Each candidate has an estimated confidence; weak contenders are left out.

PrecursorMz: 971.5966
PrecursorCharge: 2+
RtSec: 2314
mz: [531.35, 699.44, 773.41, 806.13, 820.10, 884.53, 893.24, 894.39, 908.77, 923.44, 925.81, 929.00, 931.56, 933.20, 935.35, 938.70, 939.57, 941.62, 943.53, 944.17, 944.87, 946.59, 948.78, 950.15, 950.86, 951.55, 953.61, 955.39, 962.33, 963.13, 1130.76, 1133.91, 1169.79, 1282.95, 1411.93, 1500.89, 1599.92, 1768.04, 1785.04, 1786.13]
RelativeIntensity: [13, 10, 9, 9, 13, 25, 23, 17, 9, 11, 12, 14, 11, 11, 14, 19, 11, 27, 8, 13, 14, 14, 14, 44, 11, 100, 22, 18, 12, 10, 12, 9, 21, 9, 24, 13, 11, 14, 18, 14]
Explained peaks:
* 531.35 = y5+
* 699.44 = b4+
* 773.41 = y7+
* 820.10 = b11++
* 884.53 = b12++
* 1130.76 = y8+
* 1169.79 = b6+
* 1282.95 = b7+
* 1411.93 = b8+
* 1500.89 = y11+
* 1599.92 = y12+
* 1768.04 = b12+
Likeliest peptide: [TMT6plex]-LVEQLK[TMT6plex]LEAGVER (almost certain, 99%)
PTMs: a TMT 6/10/11-plex tag on the N-terminus and a TMT 6/10/11-plex tag on K6; Molecular formula: C81[13C]8H154N20[15N]2O25; Precursor mass error: +6.3 ppm; Bonds covered: 9 of 12; Observed mass: 1941.179 Da

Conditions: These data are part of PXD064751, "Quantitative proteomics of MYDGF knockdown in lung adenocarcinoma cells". Sampled organism(s): Homo sapiens. Enzymatic digestion was performed using trypsin. Fragmentation: CID; instrument: Orbitrap Fusion Lumos. Expect fragment mass errors of up to 0.5 m/z.